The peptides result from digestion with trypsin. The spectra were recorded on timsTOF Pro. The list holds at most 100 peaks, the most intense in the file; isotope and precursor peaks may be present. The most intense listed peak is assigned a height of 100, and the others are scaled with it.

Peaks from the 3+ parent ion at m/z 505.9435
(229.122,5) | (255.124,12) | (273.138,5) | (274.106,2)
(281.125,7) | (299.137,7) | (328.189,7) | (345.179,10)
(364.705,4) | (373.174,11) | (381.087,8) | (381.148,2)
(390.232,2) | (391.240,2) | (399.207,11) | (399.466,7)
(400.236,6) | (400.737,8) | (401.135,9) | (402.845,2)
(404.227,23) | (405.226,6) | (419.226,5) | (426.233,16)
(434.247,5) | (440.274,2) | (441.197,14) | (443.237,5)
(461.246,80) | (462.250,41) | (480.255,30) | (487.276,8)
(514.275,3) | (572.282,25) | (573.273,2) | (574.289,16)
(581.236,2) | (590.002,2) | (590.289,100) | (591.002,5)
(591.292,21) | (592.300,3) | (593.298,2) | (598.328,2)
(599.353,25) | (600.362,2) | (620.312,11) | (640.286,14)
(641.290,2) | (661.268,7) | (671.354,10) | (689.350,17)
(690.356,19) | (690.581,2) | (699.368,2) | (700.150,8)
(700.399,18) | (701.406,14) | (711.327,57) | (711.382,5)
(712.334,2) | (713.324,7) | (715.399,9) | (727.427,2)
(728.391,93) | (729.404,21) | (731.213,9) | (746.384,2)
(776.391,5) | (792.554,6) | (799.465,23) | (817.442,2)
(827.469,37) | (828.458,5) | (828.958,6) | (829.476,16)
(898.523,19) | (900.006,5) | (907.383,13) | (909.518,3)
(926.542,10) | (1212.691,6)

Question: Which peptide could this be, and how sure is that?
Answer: TIRDLEVVEGSAAR
How sure: 99%
Other possibilities: none

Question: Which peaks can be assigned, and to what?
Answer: 590.289 [y6]; 728.391 [b6]; 461.246 [y5]; 462.250 [y5+i]; 827.469 [b7]; 572.282 [y6-H2O]; 599.353 [b5]; 799.465 [a7]; 404.227 [y4]; 591.292 [y6+i]; 700.399 [a6]; 689.350 [y7]; 701.406 [a6+i]; 373.174 [internal-VEGS]; 671.354 [b13^2]; 926.542 [b8]; 345.179 [y7^2]; 328.189 [internal-EVV]; 405.226 [y4+i]; 443.237 [y5-H2O]; 364.705 [b6^2]; 592.300 [y6+2i]; 909.518 [b8-NH3]; 699.368 [y13-NH3^2]; 573.273 [y6-NH3]; 600.362 [b5+i]

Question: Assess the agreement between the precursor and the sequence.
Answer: theoretical_mz=505.9424; error=+2.2 ppm.

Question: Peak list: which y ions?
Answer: y4, y5, y6 and y7.

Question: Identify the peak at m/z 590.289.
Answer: At m/z 590.289: y6, corresponding to the last 6 residues (EGSAAR), charge 1+.